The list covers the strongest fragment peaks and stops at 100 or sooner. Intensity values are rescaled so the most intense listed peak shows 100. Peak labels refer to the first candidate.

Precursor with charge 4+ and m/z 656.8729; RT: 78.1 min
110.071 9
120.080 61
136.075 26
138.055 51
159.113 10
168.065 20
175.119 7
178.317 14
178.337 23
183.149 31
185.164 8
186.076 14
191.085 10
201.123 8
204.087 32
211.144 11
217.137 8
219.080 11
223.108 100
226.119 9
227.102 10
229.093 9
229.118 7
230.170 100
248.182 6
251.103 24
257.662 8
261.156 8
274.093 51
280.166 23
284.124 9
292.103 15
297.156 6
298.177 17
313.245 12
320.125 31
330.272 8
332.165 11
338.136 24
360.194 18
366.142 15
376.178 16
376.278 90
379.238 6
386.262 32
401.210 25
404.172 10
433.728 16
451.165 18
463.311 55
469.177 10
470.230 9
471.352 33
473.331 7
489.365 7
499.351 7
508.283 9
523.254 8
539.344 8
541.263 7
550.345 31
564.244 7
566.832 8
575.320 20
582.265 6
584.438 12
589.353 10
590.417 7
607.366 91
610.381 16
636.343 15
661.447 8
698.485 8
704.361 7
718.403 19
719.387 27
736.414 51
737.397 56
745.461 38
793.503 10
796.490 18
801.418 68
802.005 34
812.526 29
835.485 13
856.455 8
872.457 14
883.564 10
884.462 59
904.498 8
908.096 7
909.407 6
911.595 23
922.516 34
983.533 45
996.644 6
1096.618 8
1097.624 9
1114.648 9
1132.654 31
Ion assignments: 136.08 (immonium Y), 223.11 (a2), 230.17 (cleaved tag), 251.10 (b2), 280.17 (internal PIS-H2O), 298.18 (internal PIS), 320.13 (b3-H2O), 332.17 (internal SMI), 338.14 (b3), 360.19 (y5-NH3^2), 376.28 (y1), 451.17 (b4-H2O), 463.31 (y2), 469.18 (b4), 550.35 (y3), 564.24 (b5-H2O), 566.83 (y9^2), 582.27 (b5), 584.44 (internal LLK[TMT6plex]), 589.35 (y4-H2O), 607.37 (y4), 698.49 (internal NLLK[TMT6plex]), 718.40 (y5-H2O), 719.39 (y5-NH3), 736.41 (y5), 745.46 (y10^2), 793.50 (y11-NH3^2), 802.01 (y11^2), 835.49 (y6), 904.50 (y7-H2O), 909.41 (b8), 922.52 (y7), 1114.65 (y9-H2O), 1132.65 (y9)
Candidates: {"SYSMIVNNLLK[TMT6plex]PISVEGSSK[TMT6plex]": "very strong"}
Modifications: a TMT 6/10/11-plex tag on K11 and a TMT 6/10/11-plex tag on K20
Calculated monoisotopic mass: 2623.4661 Da
Matched intensity: 47%
From protein: Calcyclin-binding protein (CACYBP, Q9HB71)

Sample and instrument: Source species: Homo sapiens. The study tests whether reduced nicotinamide mononucleotide (NMNH) raises NAD+ and NADH more strongly than NMN and how it affects glycolysis, the TCA cycle and cell growth. Proteomics of human cultured cells treated with NMNH or control used TMT sixplex labelling, so each run holds a mix of conditions, apparently split into HPLC fractions. The peptides come from proteins digested with trypsin. MS2 spectra: HCD, acquired on Orbitrap Fusion Lumos.